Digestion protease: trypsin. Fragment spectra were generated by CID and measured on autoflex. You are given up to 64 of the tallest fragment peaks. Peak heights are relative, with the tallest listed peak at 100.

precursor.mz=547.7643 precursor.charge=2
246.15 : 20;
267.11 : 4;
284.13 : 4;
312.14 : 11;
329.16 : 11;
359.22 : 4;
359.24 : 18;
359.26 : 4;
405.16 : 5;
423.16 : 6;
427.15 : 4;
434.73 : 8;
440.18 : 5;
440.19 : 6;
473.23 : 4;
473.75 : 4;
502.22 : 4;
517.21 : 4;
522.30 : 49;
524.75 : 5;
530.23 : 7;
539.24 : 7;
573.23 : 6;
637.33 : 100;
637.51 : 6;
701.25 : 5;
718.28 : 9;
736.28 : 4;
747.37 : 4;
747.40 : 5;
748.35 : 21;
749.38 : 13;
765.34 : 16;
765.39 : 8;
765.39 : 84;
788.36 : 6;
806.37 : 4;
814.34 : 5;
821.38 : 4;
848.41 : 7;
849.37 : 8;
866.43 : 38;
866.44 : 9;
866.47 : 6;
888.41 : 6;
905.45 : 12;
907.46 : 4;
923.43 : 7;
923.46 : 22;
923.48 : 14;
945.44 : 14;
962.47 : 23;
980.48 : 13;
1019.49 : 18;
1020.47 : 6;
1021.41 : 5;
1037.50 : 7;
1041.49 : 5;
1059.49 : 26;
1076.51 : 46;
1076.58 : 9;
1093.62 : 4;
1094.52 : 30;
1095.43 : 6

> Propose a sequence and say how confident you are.
GGGGTQDYIAR (confident)

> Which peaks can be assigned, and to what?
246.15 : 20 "y2";
267.11 : 4 "?";
284.13 : 4 "?";
312.14 : 11 "?";
329.16 : 11 "?";
359.22 : 4 "?";
359.24 : 18 "y3";
359.26 : 4 "?";
405.16 : 5 "?";
423.16 : 6 "?";
427.15 : 4 "?";
434.73 : 8 "?";
440.18 : 5 "?";
440.19 : 6 "b6-H2O";
473.23 : 4 "?";
473.75 : 4 "?";
502.22 : 4 "?";
517.21 : 4 "?";
522.30 : 49 "y4";
524.75 : 5 "?";
530.23 : 7 "?";
539.24 : 7 "p-NH3²⁺";
573.23 : 6 "b7";
637.33 : 100 "y5";
637.51 : 6 "?";
701.25 : 5 "?";
718.28 : 9 "b8-H2O";
736.28 : 4 "b8";
747.37 : 4 "y6-H2O";
747.40 : 5 "?";
748.35 : 21 "y6-NH3";
749.38 : 13 "?";
765.34 : 16 "?";
765.39 : 8 "?";
765.39 : 84 "y6";
788.36 : 6 "?";
806.37 : 4 "?";
814.34 : 5 "?";
821.38 : 4 "a9";
848.41 : 7 "y7-H2O";
849.37 : 8 "b9";
866.43 : 38 "?";
866.44 : 9 "y7";
866.47 : 6 "?";
888.41 : 6 "?";
905.45 : 12 "y8-H2O";
907.46 : 4 "?";
923.43 : 7 "?";
923.46 : 22 "y8";
923.48 : 14 "?";
945.44 : 14 "?";
962.47 : 23 "y9-H2O";
980.48 : 13 "y9";
1019.49 : 18 "y10-H2O";
1020.47 : 6 "y10-NH3";
1021.41 : 5 "?";
1037.50 : 7 "y10";
1041.49 : 5 "?";
1059.49 : 26 "?";
1076.51 : 46 "?";
1076.58 : 9 "?";
1093.62 : 4 "?";
1094.52 : 30 "p";
1095.43 : 6 "?"